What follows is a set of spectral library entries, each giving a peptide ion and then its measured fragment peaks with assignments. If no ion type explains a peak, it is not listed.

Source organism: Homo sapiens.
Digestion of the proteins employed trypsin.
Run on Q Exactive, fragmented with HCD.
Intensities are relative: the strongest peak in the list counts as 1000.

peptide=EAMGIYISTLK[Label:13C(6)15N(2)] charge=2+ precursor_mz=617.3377
{102.056, 199} "a1"
{104.054, 640} "M immonium"
{136.076, 345} "Y immonium"
{137.117, 121} "y1-H2O"
{143.118, 229} "int. GI-CO"
{155.128, 248} "y1"
{171.114, 60} "int. GI"
{173.093, 654} "a2"
{183.077, 239} "b2-H2O"
{187.145, 53} "int. TL-CO"
{189.071, 111} "int. MG"
{201.088, 728} "b2"
{201.125, 60} "int. IS"
{215.140, 114} "int. TL"
{249.161, 119} "int. IY-CO"
{268.212, 120} "y2"
{277.155, 105} "int. IY"
{302.153, 64} "int. MGI"
{314.118, 560} "b3-H2O"
{334.177, 82} "int. GIY"
{369.260, 120} "y3"
{371.139, 406} "b4-H2O"
{389.149, 61} "b4"
{438.280, 44} "y4-H2O"
{456.292, 452} "y4"
{484.223, 73} "b5-H2O"
{569.377, 289} "y5"
{732.441, 1000} "y6"
{845.523, 164} "y7"
{902.548, 597} "y8"
{1033.586, 239} "y9"
Reliability: near certain